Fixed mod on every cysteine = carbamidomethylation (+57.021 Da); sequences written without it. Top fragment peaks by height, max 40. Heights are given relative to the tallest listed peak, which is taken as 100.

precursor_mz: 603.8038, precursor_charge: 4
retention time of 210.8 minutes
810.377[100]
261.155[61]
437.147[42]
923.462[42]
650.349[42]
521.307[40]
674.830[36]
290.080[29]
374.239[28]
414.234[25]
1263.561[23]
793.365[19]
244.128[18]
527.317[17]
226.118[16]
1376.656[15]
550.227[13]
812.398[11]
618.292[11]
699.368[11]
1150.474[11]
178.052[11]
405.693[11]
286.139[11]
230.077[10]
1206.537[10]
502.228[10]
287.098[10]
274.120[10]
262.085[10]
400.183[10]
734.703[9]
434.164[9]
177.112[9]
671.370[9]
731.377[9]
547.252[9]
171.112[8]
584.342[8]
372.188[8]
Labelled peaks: 261.155: y2, 374.239: y3, 521.307: y4, 650.349: y5, 810.377: y6, 405.693: y6 2+, 923.462: y7, 171.112: b2, 286.139: b3, 400.183: b4, 547.252: b5, 1206.537: b11, 1263.561: b12, 1376.656: b13, 244.128: y2-NH3, 372.188: a4, 230.077: N[+0.9840]N internal, 262.085: CE-CO internal, 274.120: LC internal, 287.098: GN[+0.9840]N internal, 290.080: CE internal, 414.234: DGLK internal, 434.164: GN[+0.9840]NF internal, 437.147: CEF internal, 550.227: LCEF internal
Peptide: IGN[+0.9840]NFMDGLKDGIILCEFINK
Chance of being right: 0.80
Also possible: IGNN[+0.9840]FMDGLKDGIILCEFINK (0.20)
Protein: Calponin-1 (CNN1, P51911); Neutral mass: 2411.186 Da

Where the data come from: Source organism: Homo sapiens. Conditions of this sample: material: saphenous vein tissue; clinical group: normal saphenous vein; extract: 4 M guanidine hydrochloride extract. Digestion was done with trypsin. Method used for fragmentation: HCD.